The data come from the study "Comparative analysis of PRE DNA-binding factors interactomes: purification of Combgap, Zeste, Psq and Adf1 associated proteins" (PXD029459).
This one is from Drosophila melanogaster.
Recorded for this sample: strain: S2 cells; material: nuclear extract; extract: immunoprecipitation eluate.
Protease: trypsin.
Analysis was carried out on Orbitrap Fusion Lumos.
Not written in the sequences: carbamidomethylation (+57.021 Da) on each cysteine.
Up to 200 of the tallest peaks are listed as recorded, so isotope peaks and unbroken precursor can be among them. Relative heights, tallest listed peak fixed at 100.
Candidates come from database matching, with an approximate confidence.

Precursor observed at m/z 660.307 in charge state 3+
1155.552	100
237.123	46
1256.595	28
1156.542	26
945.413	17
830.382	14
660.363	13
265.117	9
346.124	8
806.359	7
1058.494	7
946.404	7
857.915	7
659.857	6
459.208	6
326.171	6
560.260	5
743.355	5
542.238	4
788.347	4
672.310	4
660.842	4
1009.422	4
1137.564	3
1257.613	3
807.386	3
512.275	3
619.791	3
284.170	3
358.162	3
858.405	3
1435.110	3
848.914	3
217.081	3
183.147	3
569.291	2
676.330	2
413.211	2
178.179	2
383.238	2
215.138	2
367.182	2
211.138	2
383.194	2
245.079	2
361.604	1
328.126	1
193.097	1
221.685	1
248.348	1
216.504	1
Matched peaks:
215.14: internal LT
217.08: internal TD
237.12: a2
245.08: internal DE
265.12: b2
284.17: y2
326.17: internal PLD
346.12: internal TDE
358.16: internal DEL
383.24: y3
459.21: internal TDEL
512.28: y4
619.79: y11-18^2
672.31: y5
676.33: y12-18^2
743.36: y6
806.36: b7-18
807.39: y14^2
830.38: y7
857.92: y15^2
945.41: y8
1058.49: y9
1155.55: y10
1256.60: y11
Putative IDs: {"TYTDELTPLDSACEVHK": "confident"}
PTMs: only the fixed ones; Elemental formula: C84H131N21O32S; Share of listed intensity explained: 72%; Backbone bonds with an ion: 12 of 16; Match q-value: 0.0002; Organism: Drosophila melanogaster